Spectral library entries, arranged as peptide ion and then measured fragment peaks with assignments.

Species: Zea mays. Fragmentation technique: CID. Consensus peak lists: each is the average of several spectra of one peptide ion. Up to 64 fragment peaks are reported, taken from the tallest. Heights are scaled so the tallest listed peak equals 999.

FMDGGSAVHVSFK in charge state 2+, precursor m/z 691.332
251.118 352 a2
279.112 80 b2
381.209 192 y3
394.137 135 b3
480.275 143 y4
494.755 104 y10++
535.202 43
552.270 238 y11++
552.762 178 y11++ 13C
596.270 64
599.326 57 y5-H2O
608.298 72
617.331 420 y5
617.787 267 y12++
624.267 221
648.243 45
682.817 89
716.393 174 y6
723.333 185
787.435 227 y7
874.466 203 y8
875.458 99 y8 13C
902.369 237 b9
931.484 210 y9
941.408 84
988.512 475 y10
1001.435 66 b10
1085.516 95 y11-H2O
1086.525 95 y11-H2O 13C
1103.531 999 y11
1234.575 137 y12
How sure: 99%

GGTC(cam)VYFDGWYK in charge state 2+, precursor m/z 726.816
260.098 47 internal C(cam)V
267.101 59
270.142 33
285.115 36
286.135 48
310.168 87 y2
330.116 60
332.095 34
332.102 41
332.121 53
338.178 32
339.159 71
348.124 59 a4
350.125 33
358.111 101 b4-H2O
361.147 49 internal TC(cam)V
366.168 36
366.176 36
376.120 91 b4
384.181 126
423.162 52 internal C(cam)VY
447.193 156 a5
457.179 183 b5-H2O
458.170 48
467.183 37
475.189 209 b5
477.171 52
495.177 48
496.249 35 y3
553.266 240 y4
570.229 43 internal C(cam)VYF
593.233 32
608.263 45
610.253 56 y9-H2O++
619.261 129 y9++
619.760 142 y9++ 13C
620.235 92 b6-H2O
628.275 42
638.254 78 b6
641.260 50
642.268 70
651.270 33 y5-NH3
660.788 82 y10-H2O++
661.278 123 y10-NH3++
668.295 262 y5
669.786 50 y10++
670.258 70
670.280 71 y10++ 13C
672.282 35
695.314 34
695.791 52
709.286 43
717.799 311 parent-H2O++
719.823 41
815.359 560 y6
847.373 443
870.459 33
960.447 74
962.451 37
978.418 999 y7
1056.519 63
1077.486 409 y8
1194.549 38
1237.515 104 y9
How sure: 99%

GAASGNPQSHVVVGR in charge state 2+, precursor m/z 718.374
413.171 137
430.197 60 a6
430.270 247 y4
440.181 113 b6-H2O
441.166 157 b6-NH3
458.193 110 b6
489.768 340 y9++
529.335 203 y5
575.299 150 y11++
618.817 242 y12++
654.334 232 y13++
666.395 248 y6
683.305 68 b8
700.843 84
709.360 135 parent-H2O++
709.850 467 parent-NH3++
753.425 360 y7
770.330 112 b9
881.480 155 y8
907.394 87 b10
978.535 999 y9
1006.459 136 b11
1092.578 92 y10
1105.523 86 b12
1149.602 110 y11
1204.598 101 b13
How sure: 99%

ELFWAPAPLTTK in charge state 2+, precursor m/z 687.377
215.135 73 a2
243.131 98 b2
306.154 68 internal FW-CO
334.149 62 internal FW
349.207 29 y3
364.212 28 y7++
368.148 22
384.190 12
390.197 133 b3
405.188 48 internal FWA
416.212 28
480.269 26 internal PAPLT
481.232 31
518.270 32 internal LFWA
530.260 59
548.280 41 a4
551.305 20
554.263 17
558.260 53 b4-H2O
558.836 12
559.338 237 y5
563.307 30
566.305 33 y10++
576.271 85 b4
602.290 47
619.320 51 a5
629.296 34 b5-H2O
630.376 62 y6
647.310 104 b5
668.361 18
709.419 14 y7-H2O
727.424 999 y7
780.450 57 y8-H2O
798.462 654 y8
863.451 13
893.534 25
984.540 328 y9
1003.583 23
1029.525 42
1128.583 30
1131.605 101 y10
1227.659 14
How sure: 99%

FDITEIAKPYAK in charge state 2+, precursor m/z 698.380
235.101 24 a2
263.095 71 b2
266.136 19
282.184 19
331.203 41
353.174 32
358.150 52
368.194 22
376.179 35 b3
441.193 29
449.236 26 a4
459.205 39 b4-H2O
475.172 43
475.203 29
476.223 27
477.233 49 b4
478.259 231 y4
479.253 29
493.218 21
503.210 33
510.780 49 y9++
521.222 47
545.276 20
561.235 35
567.329 68 y10++
579.290 55
588.258 43 b5-H2O
602.262 22
606.272 60 b5
606.346 67 y5
624.836 38 y11++
635.827 87
644.364 24
645.341 53
667.333 143
676.343 21
677.387 211 y6
678.312 34
682.341 65
685.342 26
689.356 29 parent-H2O++
690.367 33
691.340 233
700.346 999
719.341 34 b6
744.424 44
766.392 147
790.379 22 b7
790.469 193 y7
791.395 25
857.491 45
862.452 31
879.485 54
919.515 97 y8
1002.560 52 y9-H2O
1020.561 252 y9
1033.472 23
1069.515 24
1128.552 32
1133.646 35 y10
1156.537 124
1157.565 112
1248.665 35 y11
1251.651 25
How sure: 99%